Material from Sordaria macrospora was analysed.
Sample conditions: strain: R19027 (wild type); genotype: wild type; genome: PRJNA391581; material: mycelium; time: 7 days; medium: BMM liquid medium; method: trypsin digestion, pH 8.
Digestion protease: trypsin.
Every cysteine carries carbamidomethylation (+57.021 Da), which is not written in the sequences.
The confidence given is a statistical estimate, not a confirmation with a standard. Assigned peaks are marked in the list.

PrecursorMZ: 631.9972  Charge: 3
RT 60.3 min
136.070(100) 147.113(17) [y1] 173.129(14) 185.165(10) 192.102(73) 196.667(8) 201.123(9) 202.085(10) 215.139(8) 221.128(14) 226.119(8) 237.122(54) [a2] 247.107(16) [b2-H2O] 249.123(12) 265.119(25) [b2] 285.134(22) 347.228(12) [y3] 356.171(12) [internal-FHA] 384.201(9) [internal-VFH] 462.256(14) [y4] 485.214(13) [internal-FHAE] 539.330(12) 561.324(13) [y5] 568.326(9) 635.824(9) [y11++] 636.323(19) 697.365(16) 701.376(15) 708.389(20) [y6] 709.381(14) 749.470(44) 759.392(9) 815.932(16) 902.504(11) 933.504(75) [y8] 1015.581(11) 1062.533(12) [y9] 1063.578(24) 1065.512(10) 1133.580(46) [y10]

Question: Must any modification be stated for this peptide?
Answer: No reportable modification.

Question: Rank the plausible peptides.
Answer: YTLVFHAEPQFVDTVK
ID confidence: 99%
Other contenders: -